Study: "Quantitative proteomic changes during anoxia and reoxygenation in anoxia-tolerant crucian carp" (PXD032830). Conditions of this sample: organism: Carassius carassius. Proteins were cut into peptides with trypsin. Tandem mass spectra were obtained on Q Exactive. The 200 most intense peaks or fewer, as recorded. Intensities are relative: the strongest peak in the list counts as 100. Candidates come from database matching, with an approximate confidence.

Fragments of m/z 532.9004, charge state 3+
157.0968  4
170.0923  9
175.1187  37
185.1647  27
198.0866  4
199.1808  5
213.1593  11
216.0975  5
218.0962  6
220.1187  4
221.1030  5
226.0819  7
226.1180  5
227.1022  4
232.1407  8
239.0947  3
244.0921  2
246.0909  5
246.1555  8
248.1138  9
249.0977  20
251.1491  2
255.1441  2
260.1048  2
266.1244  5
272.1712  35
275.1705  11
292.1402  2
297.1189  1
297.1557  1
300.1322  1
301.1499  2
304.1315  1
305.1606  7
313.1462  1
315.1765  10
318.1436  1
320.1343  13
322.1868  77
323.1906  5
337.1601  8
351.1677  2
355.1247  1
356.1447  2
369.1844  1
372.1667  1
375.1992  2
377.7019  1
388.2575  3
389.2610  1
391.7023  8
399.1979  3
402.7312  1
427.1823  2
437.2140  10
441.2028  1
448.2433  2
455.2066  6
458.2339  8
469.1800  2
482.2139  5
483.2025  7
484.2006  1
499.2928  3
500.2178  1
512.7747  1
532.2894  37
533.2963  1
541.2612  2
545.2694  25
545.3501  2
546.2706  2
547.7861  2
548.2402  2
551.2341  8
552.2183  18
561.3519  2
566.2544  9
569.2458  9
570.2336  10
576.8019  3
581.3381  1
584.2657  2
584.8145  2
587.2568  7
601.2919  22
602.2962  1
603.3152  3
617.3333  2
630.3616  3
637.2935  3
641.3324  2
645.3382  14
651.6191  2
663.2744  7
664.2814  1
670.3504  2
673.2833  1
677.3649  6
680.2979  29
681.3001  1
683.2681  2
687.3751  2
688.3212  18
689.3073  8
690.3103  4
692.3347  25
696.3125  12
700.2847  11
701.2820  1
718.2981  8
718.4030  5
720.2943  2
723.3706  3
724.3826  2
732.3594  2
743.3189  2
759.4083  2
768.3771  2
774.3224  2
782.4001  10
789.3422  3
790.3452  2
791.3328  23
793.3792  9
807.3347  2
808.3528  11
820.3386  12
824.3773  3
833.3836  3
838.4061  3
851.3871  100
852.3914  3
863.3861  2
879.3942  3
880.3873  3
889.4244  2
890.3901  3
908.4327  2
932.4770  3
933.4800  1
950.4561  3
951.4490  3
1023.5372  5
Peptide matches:
1. QHAYSMAQNEDFR (confident)
Elemental formula: C67H97N21O23S
Theoretical neutral mass: 1595.6787 Da
Error: +0.4 ppm
Matched intensity: 33%
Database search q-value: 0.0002
Stretches of unproven order: Q1-H2, Y4-S5
Ions assigned:
y1: 175.1187
b2-18: 248.1138
b2-17: 249.0977
b2: 266.1244
y2-17: 305.1606
b3-17: 320.1343
y2: 322.1868
y2 13C: 323.1906
b3: 337.1601
internal-HAY: 372.1667
y3: 437.2140
b4-18: 482.2139
b4-17: 483.2025
y4-18: 548.2402
y4: 566.2544
b5-18: 569.2458
b5-17: 570.2336
b5: 587.2568
y5-17: 663.2744
y5-17 13C: 664.2814
y5: 680.2979
y5 13C: 681.3001
b6-18: 700.2847
b6-18 13C: 701.2820
b6: 718.2981
y6-17: 791.3328
y6: 808.3528
y7: 879.3942